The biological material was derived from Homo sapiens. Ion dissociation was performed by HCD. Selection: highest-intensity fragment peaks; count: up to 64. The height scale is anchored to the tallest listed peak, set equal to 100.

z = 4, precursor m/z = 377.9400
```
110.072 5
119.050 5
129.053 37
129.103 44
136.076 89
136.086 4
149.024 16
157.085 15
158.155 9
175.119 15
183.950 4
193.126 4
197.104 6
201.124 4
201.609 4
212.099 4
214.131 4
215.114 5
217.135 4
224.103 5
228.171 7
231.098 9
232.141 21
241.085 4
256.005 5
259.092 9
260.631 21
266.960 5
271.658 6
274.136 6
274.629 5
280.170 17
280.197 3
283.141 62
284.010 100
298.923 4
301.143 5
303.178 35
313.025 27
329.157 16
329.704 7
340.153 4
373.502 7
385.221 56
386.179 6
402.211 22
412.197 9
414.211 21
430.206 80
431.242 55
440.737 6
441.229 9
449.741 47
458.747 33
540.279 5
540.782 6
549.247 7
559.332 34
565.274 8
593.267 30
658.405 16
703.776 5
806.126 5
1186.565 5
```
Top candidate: GRDTYEEVKQAGR
ID confidence: fairly confident
PTMs: none | Error: -4.6 ppm | Share of listed intensity explained: 55% | Bond coverage: 9 of 12 | Organism: Homo sapiens | Stretches of unproven order: G1-R2, K9-Q10
Annotated peaks:
  175.12 y1
  232.14 y2
  303.18 y3
  559.33 y5
  280.17 y5²⁺
  658.41 y6
  329.70 y6²⁺
  458.75 y8²⁺
  540.28 y9²⁺
  214.13 b2
  329.16 b3
  430.21 b4
  593.27 b5
  215.11 y2-NH3
  414.21 y4-NH3
  271.66 y5-NH3²⁺
  385.22 y7-H2O²⁺
  449.74 y8-H2O²⁺
  197.10 b2-NH3
  412.20 b4-H2O
  402.21 a4
  565.27 a5
  228.17 internal VK
  231.10 internal EE-CO
  241.09 internal EE-H2O
  259.09 internal EE
  136.08 immonium Y
  540.78 y9²⁺ iso1